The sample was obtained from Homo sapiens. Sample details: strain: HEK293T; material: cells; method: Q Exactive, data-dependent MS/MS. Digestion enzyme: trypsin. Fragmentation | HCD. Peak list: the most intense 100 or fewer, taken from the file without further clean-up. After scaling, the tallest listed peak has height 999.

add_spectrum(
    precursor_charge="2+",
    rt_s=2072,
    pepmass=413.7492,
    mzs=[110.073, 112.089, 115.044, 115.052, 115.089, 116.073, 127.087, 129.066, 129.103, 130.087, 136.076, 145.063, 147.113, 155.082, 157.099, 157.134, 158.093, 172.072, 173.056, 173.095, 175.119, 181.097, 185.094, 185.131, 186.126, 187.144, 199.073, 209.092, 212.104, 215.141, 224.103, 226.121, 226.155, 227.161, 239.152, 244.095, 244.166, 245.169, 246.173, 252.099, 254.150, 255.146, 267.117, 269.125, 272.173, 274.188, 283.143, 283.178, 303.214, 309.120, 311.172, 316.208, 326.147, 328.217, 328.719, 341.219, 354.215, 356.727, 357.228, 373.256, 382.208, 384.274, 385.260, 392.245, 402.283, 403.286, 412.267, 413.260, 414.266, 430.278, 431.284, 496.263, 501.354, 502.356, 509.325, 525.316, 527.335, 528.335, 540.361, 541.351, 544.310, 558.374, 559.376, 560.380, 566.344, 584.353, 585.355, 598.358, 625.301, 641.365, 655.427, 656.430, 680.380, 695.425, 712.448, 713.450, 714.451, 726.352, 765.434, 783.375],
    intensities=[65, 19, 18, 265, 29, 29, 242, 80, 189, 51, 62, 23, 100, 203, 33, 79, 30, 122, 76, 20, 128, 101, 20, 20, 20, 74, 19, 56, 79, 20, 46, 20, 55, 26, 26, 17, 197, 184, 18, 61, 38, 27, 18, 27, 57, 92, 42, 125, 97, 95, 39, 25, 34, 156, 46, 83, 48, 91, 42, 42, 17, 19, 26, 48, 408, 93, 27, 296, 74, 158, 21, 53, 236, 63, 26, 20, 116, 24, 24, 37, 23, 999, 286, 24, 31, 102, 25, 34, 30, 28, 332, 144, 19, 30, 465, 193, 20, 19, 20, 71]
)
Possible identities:
* [+43.0058]-AGPGVVRK - 99%
Mods: carbamylation on the N-terminus; Calculated monoisotopic mass: 825.4821 Da; Explained intensity: 60%; Species: Homo sapiens; Neutral mass: 825.484 Da; Order not shown by the fragments: none
Identified fragments:
b1: 115.052
int. GP-CO: 127.087
y1-H2O: 129.103
y1-NH3: 130.087
y1: 147.113
int. GP: 155.082
int. GV: 157.099
b2: 172.072
int. GPG: 212.104
int. PGV: 254.150
b3: 269.125
y2: 303.214
int. GPGV: 311.172
b4: 326.147
y6++: 328.217
y6++ iso1: 328.719
y7++: 356.727
y7++ iso1: 357.228
y3-H2O: 384.274
y3-NH3: 385.260
y3: 402.283
y3 iso1: 403.286
int. GVVR: 412.267
y4: 501.354
y4 iso1: 502.356
y5-NH3: 541.351
y5: 558.374
y5 iso1: 559.376
y5 iso2: 560.380
y6: 655.427
y6 iso1: 656.430
b7: 680.380
y7-NH3: 695.425
y7: 712.448
y7 iso1: 713.450
y7 iso2: 714.451